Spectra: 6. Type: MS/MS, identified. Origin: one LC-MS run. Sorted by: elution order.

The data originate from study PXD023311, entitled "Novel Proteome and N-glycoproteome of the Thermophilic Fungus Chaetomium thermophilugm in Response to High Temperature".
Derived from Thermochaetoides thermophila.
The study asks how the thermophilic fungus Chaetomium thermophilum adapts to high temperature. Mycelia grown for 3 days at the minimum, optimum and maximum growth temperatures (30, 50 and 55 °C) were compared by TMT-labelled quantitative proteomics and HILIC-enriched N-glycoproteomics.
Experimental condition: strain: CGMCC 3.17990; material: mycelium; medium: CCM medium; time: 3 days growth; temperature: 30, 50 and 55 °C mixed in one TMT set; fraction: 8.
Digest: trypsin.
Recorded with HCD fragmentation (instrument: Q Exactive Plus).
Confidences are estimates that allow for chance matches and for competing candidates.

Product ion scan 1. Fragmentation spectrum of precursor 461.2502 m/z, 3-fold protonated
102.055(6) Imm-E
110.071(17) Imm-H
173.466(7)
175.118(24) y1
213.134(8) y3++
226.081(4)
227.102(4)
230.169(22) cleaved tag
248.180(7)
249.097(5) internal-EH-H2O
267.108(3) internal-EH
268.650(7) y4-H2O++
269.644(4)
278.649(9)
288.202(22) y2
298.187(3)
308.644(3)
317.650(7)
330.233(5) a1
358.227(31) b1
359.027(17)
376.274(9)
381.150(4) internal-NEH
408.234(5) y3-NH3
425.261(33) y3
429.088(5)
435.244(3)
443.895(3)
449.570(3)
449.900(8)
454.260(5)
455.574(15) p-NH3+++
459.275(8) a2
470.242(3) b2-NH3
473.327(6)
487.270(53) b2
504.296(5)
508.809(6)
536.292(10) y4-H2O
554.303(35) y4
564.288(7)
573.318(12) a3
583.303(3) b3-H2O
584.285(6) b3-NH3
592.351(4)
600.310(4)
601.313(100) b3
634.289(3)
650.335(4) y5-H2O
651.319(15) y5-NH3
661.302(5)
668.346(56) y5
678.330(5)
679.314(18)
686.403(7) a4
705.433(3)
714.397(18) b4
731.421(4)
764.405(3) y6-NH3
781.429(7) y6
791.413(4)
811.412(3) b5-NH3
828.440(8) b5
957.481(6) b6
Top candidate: [+229.1629]-QENLNEHLR [confident, 99%]
Modifications: a TMT 6/10/11-plex tag on the N-terminus
Elemental formula: C55[13C]4H97N18[15N]O19
Calculated mass: 1380.7313 Da
Error: -1.8 ppm
Taxon: Chaetomium thermophilum

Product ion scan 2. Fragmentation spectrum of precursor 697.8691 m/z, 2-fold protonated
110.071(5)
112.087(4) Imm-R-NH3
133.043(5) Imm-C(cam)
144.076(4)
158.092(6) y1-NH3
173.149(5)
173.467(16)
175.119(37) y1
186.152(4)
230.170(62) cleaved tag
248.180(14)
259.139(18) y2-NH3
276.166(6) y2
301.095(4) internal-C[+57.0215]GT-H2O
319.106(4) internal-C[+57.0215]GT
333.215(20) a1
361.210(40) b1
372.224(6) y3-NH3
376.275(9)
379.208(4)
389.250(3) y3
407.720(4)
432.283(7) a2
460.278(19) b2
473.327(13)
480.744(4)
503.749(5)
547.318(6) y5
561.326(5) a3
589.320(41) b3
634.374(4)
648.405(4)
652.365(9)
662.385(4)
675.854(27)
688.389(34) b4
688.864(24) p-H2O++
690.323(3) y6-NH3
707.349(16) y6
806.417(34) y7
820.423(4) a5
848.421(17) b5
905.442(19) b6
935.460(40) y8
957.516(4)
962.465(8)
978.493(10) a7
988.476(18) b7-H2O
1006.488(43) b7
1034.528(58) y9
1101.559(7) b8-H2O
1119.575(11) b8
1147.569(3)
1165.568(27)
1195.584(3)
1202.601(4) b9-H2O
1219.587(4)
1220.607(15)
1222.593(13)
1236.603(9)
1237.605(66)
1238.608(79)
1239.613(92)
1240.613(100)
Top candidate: [+229.1629]-MVEVC[+57.0215]GTITR [confident, 99%]
Modifications: a TMT 6/10/11-plex tag on the N-terminus and carbamidomethylation on C5
Elemental formula: C55[13C]4H104N15[15N]O18S2
Calculated mass: 1393.7260 Da
Error: -1.7 ppm
Taxon: Chaetomium thermophilum

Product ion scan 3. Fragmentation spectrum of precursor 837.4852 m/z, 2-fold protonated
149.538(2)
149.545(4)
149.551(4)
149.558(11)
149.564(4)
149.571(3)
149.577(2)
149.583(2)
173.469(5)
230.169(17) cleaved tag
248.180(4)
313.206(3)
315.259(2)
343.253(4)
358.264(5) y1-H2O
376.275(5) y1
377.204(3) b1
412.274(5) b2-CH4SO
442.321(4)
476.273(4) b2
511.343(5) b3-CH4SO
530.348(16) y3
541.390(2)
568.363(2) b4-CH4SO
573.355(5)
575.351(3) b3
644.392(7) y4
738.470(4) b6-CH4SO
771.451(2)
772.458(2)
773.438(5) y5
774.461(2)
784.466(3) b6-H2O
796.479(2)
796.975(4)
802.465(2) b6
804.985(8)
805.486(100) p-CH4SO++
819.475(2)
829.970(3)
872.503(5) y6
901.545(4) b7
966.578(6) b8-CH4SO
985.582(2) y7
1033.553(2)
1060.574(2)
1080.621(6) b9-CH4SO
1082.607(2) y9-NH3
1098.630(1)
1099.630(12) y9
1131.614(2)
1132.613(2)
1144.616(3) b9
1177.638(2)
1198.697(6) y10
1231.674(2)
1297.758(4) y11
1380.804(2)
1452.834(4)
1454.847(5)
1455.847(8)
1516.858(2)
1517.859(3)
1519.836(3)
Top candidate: [+229.1629]-M[+15.9949]VVGGLVENPGK[+229.1629] [confident, 99%]
Modifications: a TMT 6/10/11-plex tag on the N-terminus, oxidation on M1 and a TMT 6/10/11-plex tag on K12
Elemental formula: C68[13C]8H130N16[15N]2O21S
Calculated mass: 1672.9588 Da
Error: -1.7 ppm
Taxon: Chaetomium thermophilum

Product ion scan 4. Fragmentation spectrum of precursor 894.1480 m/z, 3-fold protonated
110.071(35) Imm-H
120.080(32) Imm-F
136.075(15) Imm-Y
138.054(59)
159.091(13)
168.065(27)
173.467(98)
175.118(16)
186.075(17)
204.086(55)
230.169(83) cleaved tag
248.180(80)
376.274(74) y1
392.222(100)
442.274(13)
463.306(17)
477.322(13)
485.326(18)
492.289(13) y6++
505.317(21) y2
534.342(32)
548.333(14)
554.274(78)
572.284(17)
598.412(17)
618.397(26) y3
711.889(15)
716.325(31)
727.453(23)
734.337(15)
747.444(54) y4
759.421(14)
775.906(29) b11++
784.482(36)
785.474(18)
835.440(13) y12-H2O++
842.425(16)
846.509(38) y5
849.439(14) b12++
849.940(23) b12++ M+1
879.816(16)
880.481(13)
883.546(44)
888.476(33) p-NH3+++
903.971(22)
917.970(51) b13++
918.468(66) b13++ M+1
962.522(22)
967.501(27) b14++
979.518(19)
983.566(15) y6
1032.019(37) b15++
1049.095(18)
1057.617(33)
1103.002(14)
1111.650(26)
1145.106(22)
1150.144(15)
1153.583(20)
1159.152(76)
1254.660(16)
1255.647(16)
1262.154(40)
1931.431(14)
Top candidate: [+229.1629]-YFLSRPEIGEEFHVELEK[+229.1629] [probable, 90%]
Modifications: a TMT 6/10/11-plex tag on the N-terminus and a TMT 6/10/11-plex tag on K18
Elemental formula: C119[13C]8H192N26[15N]2O35
Calculated mass: 2679.4314 Da
Error: -3.4 ppm
Taxon: Chaetomium thermophilum

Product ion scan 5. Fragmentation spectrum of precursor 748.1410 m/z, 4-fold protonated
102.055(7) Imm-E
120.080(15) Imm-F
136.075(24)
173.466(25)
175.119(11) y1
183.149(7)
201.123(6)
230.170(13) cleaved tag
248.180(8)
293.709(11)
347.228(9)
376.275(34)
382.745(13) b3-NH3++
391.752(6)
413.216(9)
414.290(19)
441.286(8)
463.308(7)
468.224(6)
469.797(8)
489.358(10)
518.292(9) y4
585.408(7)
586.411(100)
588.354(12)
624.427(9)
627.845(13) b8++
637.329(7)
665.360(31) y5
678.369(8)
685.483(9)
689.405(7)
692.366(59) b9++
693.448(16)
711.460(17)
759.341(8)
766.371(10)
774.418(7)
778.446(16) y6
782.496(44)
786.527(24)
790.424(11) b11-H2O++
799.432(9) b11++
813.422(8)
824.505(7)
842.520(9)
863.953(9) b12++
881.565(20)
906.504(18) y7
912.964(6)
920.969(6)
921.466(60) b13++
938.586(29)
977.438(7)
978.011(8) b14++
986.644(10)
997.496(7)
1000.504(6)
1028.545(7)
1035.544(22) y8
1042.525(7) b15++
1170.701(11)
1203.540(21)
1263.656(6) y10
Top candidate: [+229.1629]-K[+229.1629]HGDAETGELTEDIEQLFELTR [confident, 99%]
Modifications: a TMT 6/10/11-plex tag on the N-terminus and a TMT 6/10/11-plex tag on K1
Elemental formula: C124[13C]8H211N31[15N]2O45
Calculated mass: 2988.5446 Da
Error: -3.2 ppm
Taxon: Chaetomium thermophilum

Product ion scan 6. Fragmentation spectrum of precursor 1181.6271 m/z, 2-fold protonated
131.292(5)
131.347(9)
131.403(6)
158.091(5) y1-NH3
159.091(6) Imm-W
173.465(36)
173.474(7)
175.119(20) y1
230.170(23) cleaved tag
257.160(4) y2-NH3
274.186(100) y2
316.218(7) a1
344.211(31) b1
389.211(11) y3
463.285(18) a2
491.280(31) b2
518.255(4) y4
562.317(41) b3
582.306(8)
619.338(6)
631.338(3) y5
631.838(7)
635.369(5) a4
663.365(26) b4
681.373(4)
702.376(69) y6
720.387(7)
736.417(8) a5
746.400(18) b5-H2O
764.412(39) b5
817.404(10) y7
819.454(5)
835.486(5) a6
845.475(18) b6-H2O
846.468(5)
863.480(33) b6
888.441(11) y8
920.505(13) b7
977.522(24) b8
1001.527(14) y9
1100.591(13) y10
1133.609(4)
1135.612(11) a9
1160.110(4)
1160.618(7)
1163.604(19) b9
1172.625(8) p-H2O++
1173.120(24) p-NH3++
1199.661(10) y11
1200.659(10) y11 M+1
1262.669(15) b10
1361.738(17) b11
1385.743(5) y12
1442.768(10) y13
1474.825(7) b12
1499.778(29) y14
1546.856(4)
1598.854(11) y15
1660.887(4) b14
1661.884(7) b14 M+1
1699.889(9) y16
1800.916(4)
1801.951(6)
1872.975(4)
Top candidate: [+229.1629]-NFATTVGGWVVLADALEDVR [confident, 99%]
Modifications: a TMT 6/10/11-plex tag on the N-terminus
Elemental formula: C104[13C]4H169N26[15N]O32
Calculated mass: 2361.2532 Da
Error: -5.7 ppm
Taxon: Chaetomium thermophilum